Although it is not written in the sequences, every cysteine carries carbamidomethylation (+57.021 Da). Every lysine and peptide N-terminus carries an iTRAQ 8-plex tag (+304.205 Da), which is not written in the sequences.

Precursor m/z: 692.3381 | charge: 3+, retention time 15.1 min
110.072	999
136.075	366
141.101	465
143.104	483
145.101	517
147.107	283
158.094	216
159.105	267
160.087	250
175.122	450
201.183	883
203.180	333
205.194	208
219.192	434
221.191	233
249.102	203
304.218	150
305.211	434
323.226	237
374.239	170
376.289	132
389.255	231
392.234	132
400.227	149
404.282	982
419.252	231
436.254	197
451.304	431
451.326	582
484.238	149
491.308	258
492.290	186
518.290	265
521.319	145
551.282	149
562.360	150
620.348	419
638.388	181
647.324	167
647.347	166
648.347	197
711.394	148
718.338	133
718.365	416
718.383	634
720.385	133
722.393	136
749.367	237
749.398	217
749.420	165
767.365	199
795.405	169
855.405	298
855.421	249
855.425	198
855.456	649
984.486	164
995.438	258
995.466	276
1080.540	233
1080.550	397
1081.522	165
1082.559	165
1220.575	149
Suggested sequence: VSEEMDPQHAEETLR
How sure: 0.99
Other candidates: -
Modifications: only the fixed ones
Elemental formula: C79[13C]7H139N24[15N]O32S
Error: -0.9 ppm
Bonds covered: 11 of 14
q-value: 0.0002
Protein: Thioesterase domain-containing protein (Ahy_B02g058044, A0A445ADQ1)
Residues: 19-33
Organism: Arachis hypogaea
Measured neutral mass: 2073.992 Da
Peaks accounted for: H immonium 110.07, b1 404.28, y1 175.12, cleaved tag 305.21, b3 620.35, y6 718.37, b6 995.47, y4 518.29, b2 491.31, y9 1080.54, y3 389.26, b4 749.40, y1-NH3 158.09, y7 855.43, y5 647.35, b8 1220.58, a1 376.29

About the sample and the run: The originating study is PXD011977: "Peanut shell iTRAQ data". The biological source of the sample is Arachis hypogaea. Recorded for this sample: run type: fraction series; material: shell; extract: high-pH reversed-phase peptide fraction; itraq channels: mixed treatment conditions. The digest was prepared with trypsin. The instrument in this experiment was TripleTOF 5600.